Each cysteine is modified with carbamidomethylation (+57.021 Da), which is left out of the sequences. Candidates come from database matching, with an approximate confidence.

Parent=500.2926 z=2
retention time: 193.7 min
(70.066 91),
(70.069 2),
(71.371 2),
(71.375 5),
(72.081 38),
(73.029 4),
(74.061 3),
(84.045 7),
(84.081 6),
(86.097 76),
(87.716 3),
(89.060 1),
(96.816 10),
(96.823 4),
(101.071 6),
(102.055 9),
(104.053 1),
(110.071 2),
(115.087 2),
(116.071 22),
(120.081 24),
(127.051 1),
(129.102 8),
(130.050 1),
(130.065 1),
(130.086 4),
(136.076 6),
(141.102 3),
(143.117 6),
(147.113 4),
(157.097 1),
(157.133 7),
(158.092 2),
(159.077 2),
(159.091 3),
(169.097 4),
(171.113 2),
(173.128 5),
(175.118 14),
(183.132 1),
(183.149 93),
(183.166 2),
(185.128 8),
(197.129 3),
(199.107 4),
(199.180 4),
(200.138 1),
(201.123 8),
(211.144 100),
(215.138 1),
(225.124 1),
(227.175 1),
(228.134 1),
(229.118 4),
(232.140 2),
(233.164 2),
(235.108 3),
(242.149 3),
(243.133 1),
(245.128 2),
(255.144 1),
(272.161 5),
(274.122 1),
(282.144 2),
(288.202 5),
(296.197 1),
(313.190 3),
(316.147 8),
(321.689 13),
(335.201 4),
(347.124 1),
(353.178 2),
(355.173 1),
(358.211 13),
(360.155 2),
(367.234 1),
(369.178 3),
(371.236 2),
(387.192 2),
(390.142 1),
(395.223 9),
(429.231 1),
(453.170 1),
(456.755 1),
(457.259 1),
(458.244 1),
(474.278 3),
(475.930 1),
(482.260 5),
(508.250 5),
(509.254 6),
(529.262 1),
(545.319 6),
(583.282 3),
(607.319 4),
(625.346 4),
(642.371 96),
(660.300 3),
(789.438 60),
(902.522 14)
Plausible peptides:
  PLFPAWLR (99%)
Molecular formula: C51H74N12O9; Theoretical neutral mass: 998.5702 Da; Neutral mass: 998.571 Da; Order taken from the database: none
Annotation:
175.12  y1
288.20  y2
474.28  y3
545.32  y4
642.37  y5
321.69  y5++
789.44  y6
395.22  y6++
902.52  y7
211.14  b2
358.21  b3
158.09  y1-NH3
457.26  y3-NH3
625.35  y5-NH3
183.15  a2
141.10  internal PA-CO
169.10  internal PA
245.13  internal FP
355.17  internal PAW
70.07  immonium P
86.10  immonium L/I
120.08  immonium F
159.09  immonium W

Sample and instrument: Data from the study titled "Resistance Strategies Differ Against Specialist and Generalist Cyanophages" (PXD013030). Conditions of this sample: organism: Synechococcus; treatment: cyanophage infection. The protease used was trypsin. Mass spectrometer: Q Exactive. Fragmentation method: HCD.